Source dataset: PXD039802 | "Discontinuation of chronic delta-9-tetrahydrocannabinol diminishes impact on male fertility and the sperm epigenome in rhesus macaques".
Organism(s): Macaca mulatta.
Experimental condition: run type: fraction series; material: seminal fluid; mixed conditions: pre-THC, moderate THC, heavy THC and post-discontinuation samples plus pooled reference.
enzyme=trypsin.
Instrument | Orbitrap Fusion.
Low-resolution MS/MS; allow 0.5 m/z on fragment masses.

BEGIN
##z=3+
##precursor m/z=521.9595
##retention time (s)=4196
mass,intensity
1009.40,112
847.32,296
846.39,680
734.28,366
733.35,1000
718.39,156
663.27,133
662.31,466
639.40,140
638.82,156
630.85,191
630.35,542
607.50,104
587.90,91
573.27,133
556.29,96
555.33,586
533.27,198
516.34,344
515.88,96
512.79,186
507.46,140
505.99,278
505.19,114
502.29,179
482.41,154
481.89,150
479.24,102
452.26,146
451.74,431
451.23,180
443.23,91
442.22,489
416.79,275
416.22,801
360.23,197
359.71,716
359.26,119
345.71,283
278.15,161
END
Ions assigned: {"533.27": "y(4)", "662.31": "y(5) +E", "733.35": "y(6) +A", "846.39": "y(7) +L", "1009.40": "y(8) +Y", "505.19": "y(8)++", "442.22": "b(1) +[TMTpro]-H", "555.33": "b(2) +L", "278.15": "b(2)++", "718.39": "b(3) +Y", "359.71": "b(3)++", "416.22": "b(4)++ +L", "451.74": "b(5)++ +A", "573.27": "b(7)++ +EN", "638.82": "b(8)++ +M", "507.46": "b(6)-H2O++", "443.23": "b(1) isotope", "556.29": "b(2) isotope", "663.27": "y(5) isotope", "734.28": "y(6) isotope", "847.32": "y(7) isotope"}
Best hit: [TMTpro]-HLYLAENMIR (0.99)
Modifications: a TMTpro tag on the N-terminus
Formula: C64[13C]7H115N17[15N]2O18S
Error: +0.2 ppm
Bond coverage: 8 of 9
Order not shown by the fragments: I9-R10